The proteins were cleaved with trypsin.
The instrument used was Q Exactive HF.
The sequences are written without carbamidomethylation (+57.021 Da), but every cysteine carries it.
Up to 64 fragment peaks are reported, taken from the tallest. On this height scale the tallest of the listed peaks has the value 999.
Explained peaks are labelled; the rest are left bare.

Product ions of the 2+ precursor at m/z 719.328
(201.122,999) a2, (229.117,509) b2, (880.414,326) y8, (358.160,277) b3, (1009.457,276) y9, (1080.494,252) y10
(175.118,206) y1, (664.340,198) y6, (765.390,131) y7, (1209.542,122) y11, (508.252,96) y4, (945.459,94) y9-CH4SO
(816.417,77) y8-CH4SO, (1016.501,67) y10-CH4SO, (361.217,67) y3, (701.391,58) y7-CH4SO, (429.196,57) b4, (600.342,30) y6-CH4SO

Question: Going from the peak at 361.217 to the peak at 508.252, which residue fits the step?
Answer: The difference is 147.035, which corresponds to methionine (M) with oxidation, residue mass 147.035.

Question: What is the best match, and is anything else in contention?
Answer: {"DIEAEDTGVM[+15.9949]SVR": "near certain"}

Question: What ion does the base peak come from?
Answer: You are looking at a2 at m/z 201.122, which corresponds to the first 2 residues (DI), charge 1+, minus CO.

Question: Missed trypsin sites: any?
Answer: No missed cleavages.

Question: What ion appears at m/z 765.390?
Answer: mz=765.390; ion=y7; description=the last 7 residues (TGVMSVR), charge 1+